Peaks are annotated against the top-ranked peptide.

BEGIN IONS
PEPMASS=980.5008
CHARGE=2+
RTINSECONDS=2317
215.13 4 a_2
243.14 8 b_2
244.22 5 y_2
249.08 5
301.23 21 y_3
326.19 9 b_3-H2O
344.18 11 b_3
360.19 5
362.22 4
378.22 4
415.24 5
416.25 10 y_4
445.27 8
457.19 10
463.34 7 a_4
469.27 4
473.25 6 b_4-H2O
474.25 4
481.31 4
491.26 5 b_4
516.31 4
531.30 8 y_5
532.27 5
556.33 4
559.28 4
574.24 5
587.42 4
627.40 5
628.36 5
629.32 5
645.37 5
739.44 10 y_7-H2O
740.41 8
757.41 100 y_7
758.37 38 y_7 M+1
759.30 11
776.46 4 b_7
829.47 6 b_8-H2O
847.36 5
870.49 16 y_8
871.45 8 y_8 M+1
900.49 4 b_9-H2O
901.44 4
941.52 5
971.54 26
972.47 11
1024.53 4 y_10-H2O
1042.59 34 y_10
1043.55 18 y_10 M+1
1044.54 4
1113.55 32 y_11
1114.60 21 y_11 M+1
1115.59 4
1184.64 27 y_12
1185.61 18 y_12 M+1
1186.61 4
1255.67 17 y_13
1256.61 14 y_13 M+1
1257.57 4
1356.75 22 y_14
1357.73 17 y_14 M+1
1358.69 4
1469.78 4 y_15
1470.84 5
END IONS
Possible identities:
1) LETFLTAAAATIPEDDGPK - very high
PTMs: none | Formula: C87H138N20O31 | Calculated monoisotopic mass: 1958.9837 Da | Precursor mass error: +1.7 ppm | Share of listed intensity explained: 73% | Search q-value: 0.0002 | Observed mass: 1958.987 Da | Order taken from the database: L1-E2, A10-T11, P13-E14, P18-K19

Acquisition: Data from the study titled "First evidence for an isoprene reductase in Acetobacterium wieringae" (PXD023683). Conditions of this sample: organism: enrichment culture (Acetobacterium wieringae and Comamonas sp.); material: cells; medium: H2/bicarbonate minimal medium; treatment: no isoprene; time: 10 days. Protease: trypsin. Run on Orbitrap Fusion Lumos, fragmented with HCD. Fragments were measured at unit resolution, so match them within 0.5 m/z.